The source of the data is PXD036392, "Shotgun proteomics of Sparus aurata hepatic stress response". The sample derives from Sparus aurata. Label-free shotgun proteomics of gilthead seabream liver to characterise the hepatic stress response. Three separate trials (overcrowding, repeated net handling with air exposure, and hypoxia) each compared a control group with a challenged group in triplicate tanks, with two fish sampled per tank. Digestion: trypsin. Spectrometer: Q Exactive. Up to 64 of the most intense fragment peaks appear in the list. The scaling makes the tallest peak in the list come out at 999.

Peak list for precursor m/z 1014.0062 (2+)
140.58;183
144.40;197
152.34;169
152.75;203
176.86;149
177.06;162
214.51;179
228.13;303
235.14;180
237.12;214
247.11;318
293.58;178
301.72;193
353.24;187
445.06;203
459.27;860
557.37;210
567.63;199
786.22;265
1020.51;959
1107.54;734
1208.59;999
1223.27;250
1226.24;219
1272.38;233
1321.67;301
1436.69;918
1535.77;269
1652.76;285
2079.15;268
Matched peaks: {"int(LN)": 228.13, "a2": 237.12, "b2-H2O": 247.11, "y4": 459.27, "y9": 1020.51, "y10": 1107.54, "y11": 1208.59, "y12": 1321.67, "y13": 1436.69, "y14": 1535.77}
Top candidate: YTLNVDITSPTFTDGNLR
Conf.: 0.90
Theoretical neutral mass: 2026.0007 Da
Precursor mass error: -1.4 ppm
Bond coverage: 7 of 17
Source protein: Vitellogenin domain-containing protein (apobb.1, A0A671W882)
Taxon: Sparus aurata
Order taken from the database: Y1-N4, P10-D14, G15-R18